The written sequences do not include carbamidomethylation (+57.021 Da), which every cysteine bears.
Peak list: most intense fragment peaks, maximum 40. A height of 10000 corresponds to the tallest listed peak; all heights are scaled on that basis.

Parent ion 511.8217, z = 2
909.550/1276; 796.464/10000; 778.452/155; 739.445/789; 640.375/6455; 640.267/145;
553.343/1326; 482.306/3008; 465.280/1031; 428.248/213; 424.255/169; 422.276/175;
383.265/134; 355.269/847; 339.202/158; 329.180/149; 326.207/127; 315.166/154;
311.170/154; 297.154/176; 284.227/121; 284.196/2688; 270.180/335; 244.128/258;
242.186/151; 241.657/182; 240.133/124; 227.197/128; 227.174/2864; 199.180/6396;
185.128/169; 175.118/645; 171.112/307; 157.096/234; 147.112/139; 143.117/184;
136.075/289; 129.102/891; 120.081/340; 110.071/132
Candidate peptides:
* ILGVSAPPIR	99%
Chemical formula: C47H83N13O12
Mass error: +0.4 ppm
Bond coverage: 7 of 9
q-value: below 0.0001
Source protein: 3'(2'),5'-bisphosphate nucleotidase (AXG93_4697s1090, A0A176VPY3)
Location: 294-303
Protein's organism: Marchantia polymorpha
Precursor neutral mass: 1021.629 Da
Interpreted peaks: 796.464 -> y8, 640.375 -> y6, 199.180 -> a2, 482.306 -> y4, 227.174 -> b2, 284.196 -> b3, 553.343 -> y5, 909.550 -> y9, 465.280 -> y4-NH3, 129.102 -> int. GV-CO, 355.269 -> a4, 739.445 -> y7, 175.118 -> y1, 270.180 -> int. LGV, 171.112 -> int. LG, 244.128 -> int. GVS, 157.096 -> int. GV, 143.117 -> int. LG-CO, 778.452 -> y8-H2O, 315.166 -> int. GVSA, 383.265 -> b4

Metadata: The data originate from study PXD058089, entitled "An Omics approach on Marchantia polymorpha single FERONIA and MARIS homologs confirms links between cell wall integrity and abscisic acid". The origin of the sample is Marchantia polymorpha. Conditions of this sample: run type: fraction series; material: thallus with rhizoids; pooled conditions: Tak-1, Tak-2, Mpfer-1, Mpmri-1; extract: strong cation exchange fractionation; fraction: SCX fraction 8. Enzymatic digestion was performed using trypsin. Setup: Q Exactive Plus, HCD.